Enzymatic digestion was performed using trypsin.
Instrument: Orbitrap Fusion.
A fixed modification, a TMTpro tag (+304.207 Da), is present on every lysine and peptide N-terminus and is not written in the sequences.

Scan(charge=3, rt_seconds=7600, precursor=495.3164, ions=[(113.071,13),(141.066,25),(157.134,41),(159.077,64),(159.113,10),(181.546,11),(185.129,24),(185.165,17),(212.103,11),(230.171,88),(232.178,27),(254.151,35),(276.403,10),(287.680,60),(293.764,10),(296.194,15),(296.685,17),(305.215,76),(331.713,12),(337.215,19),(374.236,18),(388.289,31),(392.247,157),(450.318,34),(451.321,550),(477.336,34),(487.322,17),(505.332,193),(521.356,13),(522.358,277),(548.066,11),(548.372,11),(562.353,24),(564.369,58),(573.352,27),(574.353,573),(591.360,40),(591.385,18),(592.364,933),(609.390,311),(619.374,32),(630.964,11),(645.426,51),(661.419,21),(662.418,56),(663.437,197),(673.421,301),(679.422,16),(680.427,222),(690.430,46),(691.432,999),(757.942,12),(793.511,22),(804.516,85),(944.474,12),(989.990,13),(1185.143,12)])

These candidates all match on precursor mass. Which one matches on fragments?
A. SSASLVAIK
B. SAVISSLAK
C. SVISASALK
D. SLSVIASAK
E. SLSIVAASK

Answer: D, SLSVIASAK.

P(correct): 99%
Peak assignments:
- 141.066: AS-H2O internal
- 157.134: IA-CO internal
- 159.077: AS internal
- 185.129: IA internal
- 296.194: y3-H2O++
- 296.685: y3-NH3++
- 305.215: cleaved tag
- 331.713: y4-H2O++
- 392.247: b1+
- 451.321: y1+
- 477.336: a2+
- 487.322: b2-H2O+
- 505.332: b2+
- 522.358: y2+
- 564.369: a3+
- 574.353: b3-H2O+
- 591.385: y3-H2O+
- 592.364: b3+
- 609.390: y3+
- 662.418: y4-H2O+
- 663.437: a4+
- 673.421: b4-H2O+
- 680.427: y4+
- 691.432: b4+
- 793.511: y5+
- 804.516: b5+